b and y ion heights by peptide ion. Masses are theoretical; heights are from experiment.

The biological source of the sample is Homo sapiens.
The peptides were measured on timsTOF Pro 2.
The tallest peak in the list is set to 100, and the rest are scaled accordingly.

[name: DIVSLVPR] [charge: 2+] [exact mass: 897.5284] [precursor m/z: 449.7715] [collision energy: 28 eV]
peak & mass/charge & Relative & Annotation \\
1 & 229.118 & 30 & b2 \\
2 & 371.240 & 46 & y3 \\
3 & 484.324 & 66 & y4 \\
4 & 571.356 & 73 & y5 \\
5 & 670.425 & 100 & y6 \\
6 & 783.509 & 20 & y7 \\
//

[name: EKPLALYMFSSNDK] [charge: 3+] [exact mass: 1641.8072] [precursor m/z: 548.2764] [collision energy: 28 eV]
peak & mass/charge & Relative & Annotation \\
1 & 376.183 & 30 & y3 \\
2 & 414.681 & 43 & y7^2+ \\
3 & 463.215 & 23 & y4 \\
4 & 539.319 & 33 & b5 \\
5 & 550.247 & 100 & y5 \\
6 & 652.403 & 42 & b6 \\
7 & 697.315 & 83 & y6 \\
8 & 815.466 & 44 & b7 \\
9 & 828.356 & 35 & y7 \\
10 & 946.507 & 16 & b8 \\
11 & 991.419 & 58 & y8 \\
12 & 1175.540 & 22 & y10 \\
//

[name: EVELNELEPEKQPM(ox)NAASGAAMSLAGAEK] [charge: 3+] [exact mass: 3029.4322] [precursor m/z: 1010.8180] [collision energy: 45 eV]
peak & mass/charge & Relative & Annotation \\
1 & 404.214 & 77 & y4 \\
2 & 585.288 & 36 & b5 \\
3 & 714.330 & 17 & b6 \\
4 & 796.874 & 85 & y17^2+ \\
5 & 806.408 & 35 & y8 \\
6 & 827.415 & 31 & b7 \\
7 & 841.901 & 45 & b14^2+ \\
8 & 877.445 & 39 & y9 \\
9 & 898.922 & 53 & b15^2+ \\
10 & 924.951 & 80 & y19^2+ \\
11 & 1005.503 & 18 & y11 \\
12 & 1037.998 & 52 & y21^2+ \\
13 & 1092.535 & 51 & y12 \\
14 & 1102.520 & 60 & y22^2+ \\
15 & 1159.062 & 33 & y23^2+ \\
16 & 1163.573 & 27 & y13 \\
17 & 1223.583 & 100 & y24^2+ \\
18 & 1438.706 & 35 & b12 \\
19 & 1535.759 & 51 & b13 \\
//

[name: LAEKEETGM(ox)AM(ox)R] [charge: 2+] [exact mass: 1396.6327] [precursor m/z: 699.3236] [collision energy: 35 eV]
peak & mass/charge & Relative & Annotation \\
1 & 314.171 & 79 & b3 \\
2 & 322.154 & 65 & y2 \\
3 & 571.309 & 100 & b5 \\
4 & 698.296 & 40 & y6 \\
5 & 700.351 & 24 & b6 \\
6 & 801.399 & 4 & b7 \\
7 & 827.339 & 66 & y7 \\
8 & 956.381 & 51 & y8 \\
9 & 1084.476 & 40 & y9 \\
10 & 1223.528 & 42 & b11 \\
//

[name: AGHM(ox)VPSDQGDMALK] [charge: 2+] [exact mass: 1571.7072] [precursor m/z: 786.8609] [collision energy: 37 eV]
peak & mass/charge & Relative & Annotation \\
1 & 266.125 & 84 & b3 \\
2 & 413.160 & 100 & b4 \\
3 & 512.229 & 46 & b5 \\
4 & 634.323 & 66 & y6 \\
5 & 762.381 & 68 & y7 \\
6 & 811.340 & 57 & b8 \\
7 & 1061.493 & 69 & y10 \\
8 & 1160.562 & 75 & y11 \\
//

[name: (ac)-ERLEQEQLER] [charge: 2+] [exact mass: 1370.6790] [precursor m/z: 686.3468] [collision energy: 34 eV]
peak & mass/charge & Relative & Annotation \\
1 & 545.304 & 80 & y4 \\
2 & 674.347 & 100 & y5 \\
3 & 698.347 & 54 & b5 \\
4 & 802.405 & 54 & y6 \\
5 & 931.448 & 56 & y7 \\
6 & 955.448 & 7 & b7 \\
//

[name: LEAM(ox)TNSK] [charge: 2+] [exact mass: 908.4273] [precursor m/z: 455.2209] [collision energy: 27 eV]
peak & mass/charge & Relative & Annotation \\
1 & 449.235 & 80 & y4 \\
2 & 596.271 & 71 & y5 \\
3 & 667.308 & 59 & y6 \\
4 & 676.297 & 33 & b6 \\
5 & 796.351 & 100 & y7 \\
//

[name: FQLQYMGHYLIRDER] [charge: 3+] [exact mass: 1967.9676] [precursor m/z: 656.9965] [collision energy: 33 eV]
peak & mass/charge & Relative & Annotation \\
1 & 276.134 & 39 & b2 \\
2 & 304.162 & 59 & y2 \\
3 & 517.277 & 59 & b4 \\
4 & 551.294 & 49 & y8^2+ \\
5 & 579.804 & 51 & y9^2+ \\
6 & 584.766 & 47 & b9^2+ \\
7 & 645.325 & 46 & y10^2+ \\
8 & 680.340 & 19 & b5 \\
9 & 726.856 & 100 & y11^2+ \\
10 & 790.886 & 46 & y12^2+ \\
11 & 801.458 & 12 & y6 \\
12 & 833.414 & 59 & b13^2+ \\
13 & 847.428 & 56 & y13^2+ \\
14 & 911.457 & 37 & y14^2+ \\
//

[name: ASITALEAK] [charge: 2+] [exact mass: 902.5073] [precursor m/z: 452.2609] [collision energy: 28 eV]
peak & mass/charge & Relative & Annotation \\
1 & 347.193 & 37 & y3 \\
2 & 373.208 & 17 & b4 \\
3 & 460.277 & 24 & y4 \\
4 & 531.314 & 55 & y5 \\
5 & 632.361 & 100 & y6 \\
6 & 745.445 & 45 & y7 \\
7 & 832.477 & 14 & y8 \\
//

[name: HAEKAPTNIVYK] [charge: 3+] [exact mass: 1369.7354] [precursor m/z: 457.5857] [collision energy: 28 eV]
peak & mass/charge & Relative & Annotation \\
1 & 269.143 & 50 & b5^2+ \\
2 & 310.176 & 50 & y2 \\
3 & 338.146 & 80 & b3 \\
4 & 368.193 & 58 & b7^2+ \\
5 & 409.245 & 58 & y3 \\
6 & 417.740 & 100 & y7^2+ \\
7 & 425.214 & 35 & b8^2+ \\
8 & 466.241 & 97 & b4 \\
9 & 481.756 & 46 & b9^2+ \\
10 & 517.306 & 54 & y9^2+ \\
11 & 522.329 & 39 & y4 \\
12 & 531.291 & 95 & b10^2+ \\
13 & 537.278 & 54 & b5 \\
14 & 581.827 & 52 & y10^2+ \\
15 & 634.331 & 66 & b6 \\
16 & 636.372 & 44 & y5 \\
17 & 737.419 & 50 & y6 \\
18 & 834.472 & 32 & y7 \\
19 & 849.421 & 41 & b8 \\
20 & 905.509 & 48 & y8 \\
21 & 1061.574 & 48 & b10 \\
//